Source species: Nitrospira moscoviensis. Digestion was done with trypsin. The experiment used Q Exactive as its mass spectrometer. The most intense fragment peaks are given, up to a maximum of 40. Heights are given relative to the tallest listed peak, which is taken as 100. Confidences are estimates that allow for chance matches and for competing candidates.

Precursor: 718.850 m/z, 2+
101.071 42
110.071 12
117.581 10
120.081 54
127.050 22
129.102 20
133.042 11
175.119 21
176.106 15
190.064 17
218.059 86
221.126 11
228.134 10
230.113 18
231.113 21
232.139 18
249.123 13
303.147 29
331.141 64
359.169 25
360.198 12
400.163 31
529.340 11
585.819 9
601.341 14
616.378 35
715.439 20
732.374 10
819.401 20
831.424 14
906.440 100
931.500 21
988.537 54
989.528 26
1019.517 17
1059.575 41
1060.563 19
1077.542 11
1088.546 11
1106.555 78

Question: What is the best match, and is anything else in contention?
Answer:
  C[Carbamidomethyl]GISISSMLQQGR (0.99)

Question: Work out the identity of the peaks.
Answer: 906.440 = y8, 218.059 = b2, 1106.555 = y10, 331.141 = b3, 101.071 = Q immonium, 400.163 = b4-H2O, 303.147 = a3, 175.119 = y1, 819.401 = y7, 232.139 = y2, 190.064 = a2, 1019.517 = y9, 601.341 = y5, 360.198 = y3, 133.042 = a1, 1088.546 = y10-H2O, 732.374 = y6

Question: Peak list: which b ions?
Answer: b2 and b3.

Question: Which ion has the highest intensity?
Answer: Peak at m/z 906.440, assigned y8: the last 8 residues (SSMLQQGR), charge 1+.

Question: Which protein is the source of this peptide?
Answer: Homoserine dehydrogenase (hom, A0A0K2GJN8), residues 378 to 390.